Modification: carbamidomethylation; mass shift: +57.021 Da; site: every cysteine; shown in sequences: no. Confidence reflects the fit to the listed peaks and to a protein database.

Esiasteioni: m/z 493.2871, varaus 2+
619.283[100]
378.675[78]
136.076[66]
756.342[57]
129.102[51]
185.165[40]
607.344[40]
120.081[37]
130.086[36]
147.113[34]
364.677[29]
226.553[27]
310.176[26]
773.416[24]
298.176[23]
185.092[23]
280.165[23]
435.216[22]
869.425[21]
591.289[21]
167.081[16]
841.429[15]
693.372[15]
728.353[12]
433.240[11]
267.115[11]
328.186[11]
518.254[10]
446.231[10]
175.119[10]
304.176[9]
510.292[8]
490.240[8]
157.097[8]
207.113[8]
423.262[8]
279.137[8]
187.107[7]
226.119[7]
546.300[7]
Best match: VIDVLANNK
Probability: 99%
Chemical formula: C43H76N12O14 | Monoisotopic mass: 984.5604 Da | Error: -0.8 ppm | Bonds covered: 5 of 8 | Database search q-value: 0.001 | Precursor neutral mass: 984.560 Da | Order not shown by the fragments: V1-I2, A6-N8
Annotated peaks: 147.11: y1, 446.23: y4, 280.17: y5²⁺, 773.42: y7, 328.19: b3, 129.10: y1-H2O, 130.09: y1-NH3, 310.18: b3-H2O, 185.17: a2

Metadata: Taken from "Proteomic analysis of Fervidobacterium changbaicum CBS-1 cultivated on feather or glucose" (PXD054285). Material from Fervidobacterium changbaicum was analysed. Recorded for this sample: strain: CBS-1; genome: CP026721. Digestion of the proteins employed trypsin. What were the spectra measured on? Orbitrap Exploris 480.